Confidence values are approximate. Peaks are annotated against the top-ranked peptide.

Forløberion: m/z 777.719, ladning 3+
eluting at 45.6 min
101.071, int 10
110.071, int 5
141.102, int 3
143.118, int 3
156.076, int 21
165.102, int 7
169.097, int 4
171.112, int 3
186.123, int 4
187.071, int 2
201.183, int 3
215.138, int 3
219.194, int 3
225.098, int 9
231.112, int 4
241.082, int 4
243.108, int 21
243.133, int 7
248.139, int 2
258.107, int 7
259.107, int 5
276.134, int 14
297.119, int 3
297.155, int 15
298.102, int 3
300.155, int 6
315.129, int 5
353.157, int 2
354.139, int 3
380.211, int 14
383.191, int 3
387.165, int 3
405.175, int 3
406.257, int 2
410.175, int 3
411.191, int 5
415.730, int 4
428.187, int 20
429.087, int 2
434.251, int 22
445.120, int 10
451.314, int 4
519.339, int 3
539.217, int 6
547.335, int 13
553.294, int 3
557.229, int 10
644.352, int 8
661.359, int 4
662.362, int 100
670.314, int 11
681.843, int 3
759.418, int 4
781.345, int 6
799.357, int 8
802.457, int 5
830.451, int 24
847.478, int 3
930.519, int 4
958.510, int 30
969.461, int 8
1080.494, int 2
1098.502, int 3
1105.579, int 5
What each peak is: 101.071 is Imm-Q; 110.071 is Imm-H; 141.102 is internal-PA-CO; 143.118 is internal-GL-CO; 156.076 is y(1); 169.097 is internal-PA; 171.112 is internal-GL; 187.071 is internal-EG; 215.138 is internal-LE-CO; 225.098 is y(2)-H2O; 243.108 is y(2); 243.133 is internal-LE; 248.139 is internal-QF-CO; 258.107 is internal-QE; 276.134 is internal-QF; 297.119 is internal-QEG-H2O; 297.155 is internal-PAQ; 300.155 is internal-EGL; 315.129 is internal-QEG; 353.157 is y(3)-H2O; 354.139 is y(3)-NH3; 387.165 is internal-FQE-H2O; 405.175 is internal-FQE; 406.257 is a(1); 410.175 is y(4)-H2O; 428.187 is y(4); 434.251 is b(1); 519.339 is a(2); 539.217 is y(5)-H2O; 547.335 is b(2); 557.229 is y(5); 644.352 is b(3)-H2O; 662.362 is b(3); 670.314 is y(6); 759.418 is b(4); 781.345 is y(7)-H2O; 799.357 is y(7); 802.457 is a(5); 830.451 is b(5); 930.519 is a(6); 958.510 is b(6); 969.461 is y(9); 1080.494 is y(10)-H2O; 1098.502 is y(10); 1105.579 is b(7)
First choice: [iTRAQ8plex]-ELDPAQFQEGLELEGQSH
How sure: 0.99
Intensity explained: 84%
Cleavages seen: 15 of 17
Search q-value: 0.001
Order not fixed by the main ion series: G10-L11, G15-Q16

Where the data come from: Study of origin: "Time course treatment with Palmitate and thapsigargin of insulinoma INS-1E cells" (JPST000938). The sample was sourced from Rattus rattus. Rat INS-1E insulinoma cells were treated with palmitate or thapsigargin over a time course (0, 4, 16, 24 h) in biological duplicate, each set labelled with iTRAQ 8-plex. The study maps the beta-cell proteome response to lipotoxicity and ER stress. Sample details: material: INS-1E insulinoma cells; strain: INS-1E. Digestion was done with trypsin. Fragmentation by HCD; spectra measured on LTQ Orbitrap Velos.